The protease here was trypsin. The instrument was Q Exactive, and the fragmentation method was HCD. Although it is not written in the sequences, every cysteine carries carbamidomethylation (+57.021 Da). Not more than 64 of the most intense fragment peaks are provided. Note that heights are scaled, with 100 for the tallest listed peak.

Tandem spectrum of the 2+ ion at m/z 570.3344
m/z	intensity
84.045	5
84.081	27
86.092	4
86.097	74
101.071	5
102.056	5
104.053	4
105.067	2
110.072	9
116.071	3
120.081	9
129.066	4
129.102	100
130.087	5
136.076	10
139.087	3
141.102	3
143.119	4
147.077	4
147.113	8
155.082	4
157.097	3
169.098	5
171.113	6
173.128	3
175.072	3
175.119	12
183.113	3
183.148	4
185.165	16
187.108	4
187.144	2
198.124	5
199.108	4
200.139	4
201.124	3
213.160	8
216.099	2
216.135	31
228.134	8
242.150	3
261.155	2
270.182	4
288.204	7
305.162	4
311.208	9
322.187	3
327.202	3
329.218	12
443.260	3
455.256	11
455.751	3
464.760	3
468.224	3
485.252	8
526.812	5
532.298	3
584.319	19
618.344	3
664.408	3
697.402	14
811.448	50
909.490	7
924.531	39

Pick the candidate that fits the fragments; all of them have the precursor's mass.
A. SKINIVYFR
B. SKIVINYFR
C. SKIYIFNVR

It is A, SKINIVYFR. Count the b and y ions that match: 11 for A, 8 for B and 6 for C.

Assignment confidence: 99%
Assignments:
mz,ion
175.119,y1 +R
322.187,y2 +F
485.252,y3 +Y
584.319,y4 +V
697.402,y5 +I
811.448,y6 +N
924.531,y7 +I
526.812,y8 2+ +K
216.135,b2 +SK
329.218,b3 +I
443.260,b4 +N
305.162,y2-NH3
468.224,y3-NH3
198.124,b2-H2O
199.108,b2-NH3
311.208,b3-H2O
185.165,internal IV-CO
200.139,internal IN-CO
213.160,internal IV
228.134,internal IN
327.202,internal NIV
84.081,imm K-NH3
86.097,imm L/I
120.081,imm F
136.076,imm Y